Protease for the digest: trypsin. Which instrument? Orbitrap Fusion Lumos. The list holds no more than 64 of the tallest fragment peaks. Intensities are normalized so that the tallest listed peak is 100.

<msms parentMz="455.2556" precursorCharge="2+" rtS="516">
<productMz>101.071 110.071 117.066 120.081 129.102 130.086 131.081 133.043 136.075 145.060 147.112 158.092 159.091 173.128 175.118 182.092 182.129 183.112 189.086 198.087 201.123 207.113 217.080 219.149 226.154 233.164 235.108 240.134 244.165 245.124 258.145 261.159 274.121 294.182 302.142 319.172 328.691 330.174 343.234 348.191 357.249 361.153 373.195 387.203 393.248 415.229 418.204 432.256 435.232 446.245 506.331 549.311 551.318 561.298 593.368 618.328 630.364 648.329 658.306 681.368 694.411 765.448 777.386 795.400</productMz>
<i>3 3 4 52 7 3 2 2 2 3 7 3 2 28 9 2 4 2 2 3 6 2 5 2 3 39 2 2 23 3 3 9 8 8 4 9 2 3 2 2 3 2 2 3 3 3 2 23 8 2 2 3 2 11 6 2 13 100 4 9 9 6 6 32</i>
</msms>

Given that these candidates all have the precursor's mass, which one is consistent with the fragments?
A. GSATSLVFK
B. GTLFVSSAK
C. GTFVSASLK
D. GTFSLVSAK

The answer is A, GSATSLVFK. Count the b and y ions that match: 8 for A, 1 for B, 1 for C and 1 for D.

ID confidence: 0.99
Ion assignments: y1 +K = 147.112, y2 +F = 294.182, y3 +V = 393.248, y4 +L = 506.331, y5 +S = 593.368, y6 +T = 694.411, y7 +A = 765.448, b2 +GS = 145.060, y1-H2O = 129.102, y1-NH3 = 130.086, b3-H2O = 198.087, a2 = 117.066, prec-H2O++ = 446.245, Imm-F = 120.081